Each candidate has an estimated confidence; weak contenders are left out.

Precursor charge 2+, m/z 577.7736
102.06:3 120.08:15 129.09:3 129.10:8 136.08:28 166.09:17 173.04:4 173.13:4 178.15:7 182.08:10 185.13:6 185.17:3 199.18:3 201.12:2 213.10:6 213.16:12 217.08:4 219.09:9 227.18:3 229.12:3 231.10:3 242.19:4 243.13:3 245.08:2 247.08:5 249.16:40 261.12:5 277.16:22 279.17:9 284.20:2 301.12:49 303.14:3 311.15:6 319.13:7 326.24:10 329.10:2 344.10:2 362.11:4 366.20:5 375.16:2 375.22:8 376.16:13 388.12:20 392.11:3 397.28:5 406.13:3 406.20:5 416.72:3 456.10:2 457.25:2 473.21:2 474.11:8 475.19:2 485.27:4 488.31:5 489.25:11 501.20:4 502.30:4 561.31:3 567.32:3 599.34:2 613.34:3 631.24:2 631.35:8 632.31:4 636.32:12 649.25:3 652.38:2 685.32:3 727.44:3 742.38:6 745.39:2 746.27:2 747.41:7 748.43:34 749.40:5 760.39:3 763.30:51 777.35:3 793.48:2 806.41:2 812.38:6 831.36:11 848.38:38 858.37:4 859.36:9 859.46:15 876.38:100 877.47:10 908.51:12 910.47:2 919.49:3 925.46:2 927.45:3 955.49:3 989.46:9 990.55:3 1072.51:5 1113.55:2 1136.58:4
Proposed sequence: DEM[Oxidation]KENIIF
How sure: almost certain, 99%
Molecular formula: C50H79N11O18S
Precursor error: +0.1 ppm
Explained intensity: 34%
Cleavages seen: 6 of 8
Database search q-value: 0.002
Organism: Homo sapiens
Neutral mass: 1153.533 Da
Fragment assignments:
166.09  y1
279.17  y2
910.47  y7
245.08  b2
392.11  b3
649.25  b5
763.30  b6
876.38  b7
989.46  b8
631.24  b5-18
746.27  b6-17
812.38  b7-64
858.37  b7-18
859.36  b7-17
925.46  b8-64
217.08  a2
848.38  a7
485.27  internal-KENI
102.06  imm E
120.08  imm F
Looks chimeric with: YLEPYLKEV (2+, m/z 577.31): b2 277.16, y3 375.22, b3 406.20, y4 488.31, y6 748.43, y7 877.47, y8 990.55

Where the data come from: The biological material was derived from Homo sapiens. The peptides were measured without protease digestion. MS/MS acquired on Orbitrap Fusion Lumos.